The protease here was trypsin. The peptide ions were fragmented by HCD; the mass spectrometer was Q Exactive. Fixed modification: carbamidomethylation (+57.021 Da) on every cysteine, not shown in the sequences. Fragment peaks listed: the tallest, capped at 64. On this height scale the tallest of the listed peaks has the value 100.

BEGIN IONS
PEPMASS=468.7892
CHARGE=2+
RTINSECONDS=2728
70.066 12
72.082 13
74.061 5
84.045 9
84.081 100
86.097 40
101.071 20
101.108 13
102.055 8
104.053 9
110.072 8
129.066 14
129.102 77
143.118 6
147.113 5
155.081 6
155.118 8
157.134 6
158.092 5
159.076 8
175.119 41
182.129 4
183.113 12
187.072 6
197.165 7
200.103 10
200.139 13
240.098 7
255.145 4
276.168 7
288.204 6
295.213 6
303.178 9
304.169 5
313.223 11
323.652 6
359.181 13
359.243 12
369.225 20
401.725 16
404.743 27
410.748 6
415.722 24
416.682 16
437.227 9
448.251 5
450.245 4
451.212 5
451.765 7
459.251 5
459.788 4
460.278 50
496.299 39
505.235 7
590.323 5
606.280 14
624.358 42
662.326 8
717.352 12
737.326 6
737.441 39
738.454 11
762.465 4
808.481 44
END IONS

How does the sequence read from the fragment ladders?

The 2+ precursor ion, m/z 468.7892, has neutral mass 935.564 Da.

In the y series, reading runs from the C-terminus and begins at water plus a proton (19.018):
y1 175.119: +156.101 = R
y2 288.204: +113.085 = L/I
y3 359.243: +71.039 = A
y4 496.299: +137.056 = H
y5 624.358: +128.059 = Q
y6 737.441: +113.083 = L/I
y7 808.481: +71.040 = A
MH+ minus the last y ion: 128.09 = K

The b series is read from the N-terminus and starts from a proton (1.007):
b2 200.139: +199.132 = perhaps A + K (order unknown)
b3 313.223: +113.084 = L/I
b? 762.465: +449.242 = a gap, left open
What is left from the last b ion to MH+ less water: 156.10 = R

Peptide match KAIQHALR; calc. mass 935.566 Da. The masses do not tell L from I, so that choice is not read from the ladders.

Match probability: 99%
Assignments: y1 (175.119); y2 (288.204); y3 (359.243); y4 (496.299); y5 (624.358); y6 (737.441); y6^2 (369.225); y7 (808.481); y7^2 (404.743); b2 (200.139); b3 (313.223); b7 (762.465); y1-17 (158.092); y5-17^2 (304.169); b2-18 (182.129); b2-17 (183.113); b3-18 (295.213); a1 (101.108); precursor-18^2 (459.788); precursor-17^2 (460.278); internal AIQH (450.245); imm(Q-17) (84.045); imm(K-17) (84.081); imm(L/I) (86.097); imm(Q) (101.071); imm(H) (110.072)